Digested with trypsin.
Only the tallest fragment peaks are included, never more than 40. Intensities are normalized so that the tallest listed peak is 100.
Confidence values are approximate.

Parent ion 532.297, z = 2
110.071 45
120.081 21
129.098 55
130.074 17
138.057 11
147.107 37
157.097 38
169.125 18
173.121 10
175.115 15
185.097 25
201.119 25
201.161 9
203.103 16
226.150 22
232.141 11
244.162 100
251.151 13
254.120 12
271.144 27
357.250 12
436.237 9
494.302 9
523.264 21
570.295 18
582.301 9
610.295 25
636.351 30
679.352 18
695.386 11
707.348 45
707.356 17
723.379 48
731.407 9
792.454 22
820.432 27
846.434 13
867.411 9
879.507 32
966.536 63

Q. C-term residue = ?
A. K = lysine.

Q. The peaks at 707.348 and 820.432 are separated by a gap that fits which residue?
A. That is a gap of 113.084, so it matches leucine or isoleucine (L/I) (residue mass 113.084).

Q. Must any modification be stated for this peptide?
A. No modifications to list.

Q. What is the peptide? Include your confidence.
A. PSSANLHLPK
ID confidence: firm

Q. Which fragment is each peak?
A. 244.162 y2, 357.250 y3, 879.507 y8, 966.536 y9, 570.295 b6, 707.348 b7, 820.432 b8, 157.097 a2, 679.352 a7, 110.071 imm(H)

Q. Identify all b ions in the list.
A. b6, b7 and b8.